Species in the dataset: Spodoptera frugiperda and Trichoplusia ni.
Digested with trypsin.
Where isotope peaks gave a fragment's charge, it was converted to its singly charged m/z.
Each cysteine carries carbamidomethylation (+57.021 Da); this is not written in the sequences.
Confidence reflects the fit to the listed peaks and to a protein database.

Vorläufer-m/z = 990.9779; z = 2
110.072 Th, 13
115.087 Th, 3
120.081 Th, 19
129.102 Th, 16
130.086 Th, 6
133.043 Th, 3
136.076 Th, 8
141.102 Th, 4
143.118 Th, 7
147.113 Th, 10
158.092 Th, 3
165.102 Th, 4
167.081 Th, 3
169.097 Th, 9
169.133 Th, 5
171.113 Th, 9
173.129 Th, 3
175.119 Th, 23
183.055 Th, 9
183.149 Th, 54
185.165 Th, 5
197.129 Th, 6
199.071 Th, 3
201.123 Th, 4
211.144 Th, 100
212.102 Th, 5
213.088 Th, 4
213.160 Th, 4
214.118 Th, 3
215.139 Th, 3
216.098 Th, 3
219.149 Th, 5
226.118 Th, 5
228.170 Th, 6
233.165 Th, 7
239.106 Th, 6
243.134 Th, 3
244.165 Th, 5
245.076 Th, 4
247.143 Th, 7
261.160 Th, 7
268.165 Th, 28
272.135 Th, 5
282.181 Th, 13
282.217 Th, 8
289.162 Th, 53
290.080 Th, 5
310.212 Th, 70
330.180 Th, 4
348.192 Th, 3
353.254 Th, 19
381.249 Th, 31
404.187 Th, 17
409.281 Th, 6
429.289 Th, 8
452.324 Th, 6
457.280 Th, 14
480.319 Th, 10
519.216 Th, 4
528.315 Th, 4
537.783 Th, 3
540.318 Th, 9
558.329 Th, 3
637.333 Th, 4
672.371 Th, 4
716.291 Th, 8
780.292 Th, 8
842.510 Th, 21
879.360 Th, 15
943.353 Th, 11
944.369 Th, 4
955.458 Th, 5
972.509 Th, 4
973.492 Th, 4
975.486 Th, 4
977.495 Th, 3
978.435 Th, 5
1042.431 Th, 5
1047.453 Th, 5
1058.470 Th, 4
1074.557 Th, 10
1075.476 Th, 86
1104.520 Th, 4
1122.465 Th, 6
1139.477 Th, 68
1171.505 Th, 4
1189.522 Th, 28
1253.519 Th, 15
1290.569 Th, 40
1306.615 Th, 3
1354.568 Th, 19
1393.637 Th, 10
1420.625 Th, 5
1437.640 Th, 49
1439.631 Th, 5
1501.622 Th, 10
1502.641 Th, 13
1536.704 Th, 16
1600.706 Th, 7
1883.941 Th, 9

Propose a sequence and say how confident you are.
VAPLVFTNPVYNM(ox)DDNR
Probability: 99%

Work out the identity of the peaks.
imm. F	120.081
imm. Y	136.076
a2	143.118
y1-NH3	158.092
b2	171.113
y1	175.119
b3	268.165
y2-NH3	272.135
internal APL	282.181
y2	289.162
internal PLV	310.212
internal VFT-H2O	330.180
internal VFT	348.192
a4	353.254
b4	381.249
y3	404.187
a5	452.324
internal PLVF	457.280
b5	480.319
y4	519.216
internal PLVFT	558.329
internal PLVFTN	672.371
y6-CH4SO	716.291
y6	780.292
y7-CH4SO	879.360
y7	943.353
y8	1042.431
y9-CH4SO	1075.476
y9	1139.477
y10-CH4SO	1189.522
y10	1253.519
y11-CH4SO	1290.569
y11	1354.568
y12-CH4SO	1437.640
y13-CH4SO	1536.704
y13	1600.706

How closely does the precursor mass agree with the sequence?
The m/z calculates to 990.9778, so the error is +0.1 ppm.

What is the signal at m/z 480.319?
Ion b5 is the peak at m/z 480.319: the first 5 residues (VAPLV), charge 1+.